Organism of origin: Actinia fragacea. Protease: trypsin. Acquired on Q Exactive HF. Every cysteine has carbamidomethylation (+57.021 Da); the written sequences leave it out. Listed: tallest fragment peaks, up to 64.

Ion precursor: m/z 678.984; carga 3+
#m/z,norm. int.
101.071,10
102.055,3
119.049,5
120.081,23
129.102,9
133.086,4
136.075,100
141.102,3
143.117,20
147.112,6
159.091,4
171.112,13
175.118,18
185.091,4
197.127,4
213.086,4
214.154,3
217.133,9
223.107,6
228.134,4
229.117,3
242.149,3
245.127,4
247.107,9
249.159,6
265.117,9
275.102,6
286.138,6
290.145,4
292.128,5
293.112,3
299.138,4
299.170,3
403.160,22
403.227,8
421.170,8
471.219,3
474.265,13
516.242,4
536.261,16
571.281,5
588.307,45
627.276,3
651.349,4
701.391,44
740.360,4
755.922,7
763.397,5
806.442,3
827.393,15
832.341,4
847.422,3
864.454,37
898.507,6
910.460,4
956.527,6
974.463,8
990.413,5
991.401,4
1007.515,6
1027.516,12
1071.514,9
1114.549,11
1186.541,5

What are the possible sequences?
* EYQLNDSASYYLNALDR, 99%

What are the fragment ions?
101.071 [immonium Q], 102.055 [a1], 136.075 [immonium Y], 175.118 [y1], 214.154 [int. QL-28], 228.134 [int. LN], 229.117 [int. LD], 242.149 [int. QL], 265.117 [a2], 275.102 [b2-18], 290.145 [y2], 292.128 [int. YQ], 293.112 [b2], 299.170 [int. LNA], 403.160 [b3-18], 403.227 [y3], 421.170 [b3], 471.219 [int. QLND], 474.265 [y4], 516.242 [b4-18], 571.281 [y5-17], 588.307 [y5], 701.391 [y6], 832.341 [b7-18], 847.422 [y7-17], 864.454 [y7], 990.413 [b9-18], 991.401 [b9-17], 1027.516 [y8], 1114.549 [y9]

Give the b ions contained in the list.
b2 and b3.

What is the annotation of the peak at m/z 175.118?
The annotation at m/z 175.118 is y1, which stands for the last residue (R), charge 1+.

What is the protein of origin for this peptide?
Guanine nucleotide-binding protein G(I) subunit alpha (LOC116305144, A0A6P8IXW1, Actinia tenebrosa), residues 145 to 161.

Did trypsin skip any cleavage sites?
No site was missed.